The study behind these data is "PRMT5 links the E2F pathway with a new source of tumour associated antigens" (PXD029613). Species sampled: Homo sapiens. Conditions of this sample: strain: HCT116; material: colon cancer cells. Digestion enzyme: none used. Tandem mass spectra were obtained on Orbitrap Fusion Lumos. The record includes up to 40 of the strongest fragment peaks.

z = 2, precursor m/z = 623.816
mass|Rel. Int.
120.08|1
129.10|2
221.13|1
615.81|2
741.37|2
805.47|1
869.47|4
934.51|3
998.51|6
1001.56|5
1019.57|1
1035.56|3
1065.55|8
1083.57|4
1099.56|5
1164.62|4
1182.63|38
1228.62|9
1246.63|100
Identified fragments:
120.08 → imm(F)
221.13 → a2
741.37 → y5
805.47 → y6-CH4SO
869.47 → y6
934.51 → y7-CH4SO
998.51 → y7
1001.56 → b8-CH4SO
1035.56 → y8-CH4SO
1065.55 → b8
1099.56 → y8
1246.63 → precursor
Call: FTEKQRM(ox)KY (probable)
Theoretical neutral mass: 1245.6176 Da; Matched intensity: 70%; Cleavages seen: 5 of 8; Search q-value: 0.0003; Taxon: Homo sapiens; Neutral mass: 1245.617 Da